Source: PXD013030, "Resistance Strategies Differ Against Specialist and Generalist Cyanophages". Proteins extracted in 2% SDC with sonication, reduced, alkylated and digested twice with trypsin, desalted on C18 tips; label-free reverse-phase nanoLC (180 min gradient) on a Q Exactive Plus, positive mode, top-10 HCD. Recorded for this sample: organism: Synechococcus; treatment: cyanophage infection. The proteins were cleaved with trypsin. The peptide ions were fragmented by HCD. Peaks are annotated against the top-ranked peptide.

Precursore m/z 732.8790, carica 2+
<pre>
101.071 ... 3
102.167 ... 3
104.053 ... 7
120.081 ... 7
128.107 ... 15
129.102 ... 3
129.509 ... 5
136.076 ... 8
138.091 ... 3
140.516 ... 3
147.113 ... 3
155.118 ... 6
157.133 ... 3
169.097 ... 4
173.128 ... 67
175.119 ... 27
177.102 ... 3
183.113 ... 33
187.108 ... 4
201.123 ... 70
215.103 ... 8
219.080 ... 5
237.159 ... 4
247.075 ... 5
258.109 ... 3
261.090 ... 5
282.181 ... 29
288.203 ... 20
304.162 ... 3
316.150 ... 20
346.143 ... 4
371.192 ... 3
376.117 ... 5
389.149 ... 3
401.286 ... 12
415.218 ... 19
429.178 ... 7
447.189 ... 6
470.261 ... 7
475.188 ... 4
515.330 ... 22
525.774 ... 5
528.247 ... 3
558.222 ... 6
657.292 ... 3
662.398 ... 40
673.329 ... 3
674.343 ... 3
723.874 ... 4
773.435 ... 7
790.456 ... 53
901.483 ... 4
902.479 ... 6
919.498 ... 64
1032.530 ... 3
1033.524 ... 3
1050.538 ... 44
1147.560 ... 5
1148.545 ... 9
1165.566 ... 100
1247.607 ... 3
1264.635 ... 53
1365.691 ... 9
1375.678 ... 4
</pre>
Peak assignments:
101.071	immonium Q
104.053	immonium M
120.081	immonium F
173.128	a2
175.119	y1
183.113	b2-H2O
187.108	internal-VD-CO
201.123	b2
215.103	internal-VD
219.080	internal-DM-CO
247.075	internal-DM
258.109	internal-EQ
261.090	internal-ME
282.181	b3-H2O
288.203	y2
316.150	internal-TVD
346.143	internal-VDM
376.117	internal-DME
389.149	internal-MEQ
401.286	y3
415.218	b4
447.189	internal-TVDM
475.188	internal-VDME
515.330	y4
525.774	y8++
528.247	b5-H2O
657.292	b6-H2O
662.398	y5
674.343	y11-H2O++
723.874	prec-H2O++
773.435	y6-NH3
790.456	y6
901.483	y7-H2O
902.479	y7-NH3
919.498	y7
1032.530	y8-H2O
1033.524	y8-H2O iso1
1050.538	y8
1147.560	y9-H2O
1148.545	y9-NH3
1165.566	y9
1247.607	y10-NH3
1264.635	y10
1365.691	y11
Peptide call: VTVDMEQFNLLR - 99%
Calculated mass: 1463.7442 Da
Error: -0.5 ppm
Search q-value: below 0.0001
Precursor neutral mass: 1463.743 Da
Order taken from the database: none